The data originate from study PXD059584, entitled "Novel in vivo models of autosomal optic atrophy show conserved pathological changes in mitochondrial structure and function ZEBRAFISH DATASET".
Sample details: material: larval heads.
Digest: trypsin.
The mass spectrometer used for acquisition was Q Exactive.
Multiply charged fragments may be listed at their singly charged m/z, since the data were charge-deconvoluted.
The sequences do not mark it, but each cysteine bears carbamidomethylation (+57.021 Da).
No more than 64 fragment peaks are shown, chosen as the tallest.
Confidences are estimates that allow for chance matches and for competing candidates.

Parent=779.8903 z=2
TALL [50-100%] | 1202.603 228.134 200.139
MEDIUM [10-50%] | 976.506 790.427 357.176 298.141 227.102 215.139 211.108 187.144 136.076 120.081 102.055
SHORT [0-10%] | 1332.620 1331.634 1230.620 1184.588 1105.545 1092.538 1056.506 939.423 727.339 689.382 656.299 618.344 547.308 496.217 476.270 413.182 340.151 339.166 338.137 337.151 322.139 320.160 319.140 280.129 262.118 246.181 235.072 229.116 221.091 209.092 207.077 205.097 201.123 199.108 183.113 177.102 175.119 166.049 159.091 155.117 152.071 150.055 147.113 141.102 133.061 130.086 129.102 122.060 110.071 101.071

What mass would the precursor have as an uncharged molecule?
M = (m/z − 1.00728) × 2 = 1557.766 Da.

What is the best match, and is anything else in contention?
NLEPEWTAAATEVK (very high)

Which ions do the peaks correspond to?
y1 147.113, y2 246.181, y4 476.270, y5 547.308, y6 618.344, y7 689.382, y8 790.427, y9 976.506, y10 1105.545, y11 1202.603, y12 1331.634, b2 228.134, b3 357.176, y1-H2O 129.102, y1-NH3 130.086, y11-H2O 1184.588, b2-NH3 211.108, b3-H2O 339.166, b3-NH3 340.151, a2 200.139, int EP-CO 199.108, int EV-CO 201.123, int EP-H2O 209.092, int EP 227.102, int EV 229.116, int PEW 413.182, int PEWTAA 656.299, immonium E 102.055, immonium W 159.091

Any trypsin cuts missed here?
No.